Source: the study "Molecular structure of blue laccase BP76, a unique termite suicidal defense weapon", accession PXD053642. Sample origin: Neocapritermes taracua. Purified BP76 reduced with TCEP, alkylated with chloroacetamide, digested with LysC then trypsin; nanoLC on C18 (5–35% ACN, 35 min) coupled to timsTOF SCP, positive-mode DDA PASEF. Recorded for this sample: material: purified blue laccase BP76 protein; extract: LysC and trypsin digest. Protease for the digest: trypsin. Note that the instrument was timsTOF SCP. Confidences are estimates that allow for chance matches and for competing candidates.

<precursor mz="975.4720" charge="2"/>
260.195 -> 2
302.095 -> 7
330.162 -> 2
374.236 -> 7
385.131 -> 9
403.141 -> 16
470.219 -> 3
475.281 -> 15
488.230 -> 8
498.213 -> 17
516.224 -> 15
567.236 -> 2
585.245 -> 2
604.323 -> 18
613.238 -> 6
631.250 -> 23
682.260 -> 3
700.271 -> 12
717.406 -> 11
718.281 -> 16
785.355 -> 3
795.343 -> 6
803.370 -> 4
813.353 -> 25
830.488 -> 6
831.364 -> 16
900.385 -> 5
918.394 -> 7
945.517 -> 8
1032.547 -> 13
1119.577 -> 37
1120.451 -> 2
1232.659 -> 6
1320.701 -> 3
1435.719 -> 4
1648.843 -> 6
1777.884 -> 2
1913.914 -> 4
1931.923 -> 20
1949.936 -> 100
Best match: N(deam)GETLDSISSN(deam)LLETNLK, very high
Calculated monoisotopic mass: 1948.9477 Da
Error: -9.4 ppm
Marked peaks: 260.195 (y2); 302.095 (b3); 330.162 (internal-TLD); 374.236 (y3); 385.131 (b4-H2O); 403.141 (b4); 475.281 (y4); 488.230 (a5); 498.213 (b5-H2O); 516.224 (b5); 604.323 (y5); 613.238 (b6-H2O); 631.250 (b6); 700.271 (b7-H2O); 717.406 (y6); 718.281 (b7); 803.370 (a8); 813.353 (b8-H2O); 830.488 (y7); 831.364 (b8); 900.385 (b9-H2O); 918.394 (b9); 945.517 (y8); 1032.547 (y9); 1119.577 (y10); 1120.451 (b11); 1232.659 (y11); 1648.843 (y15); 1777.884 (y16); 1949.936 (precursor)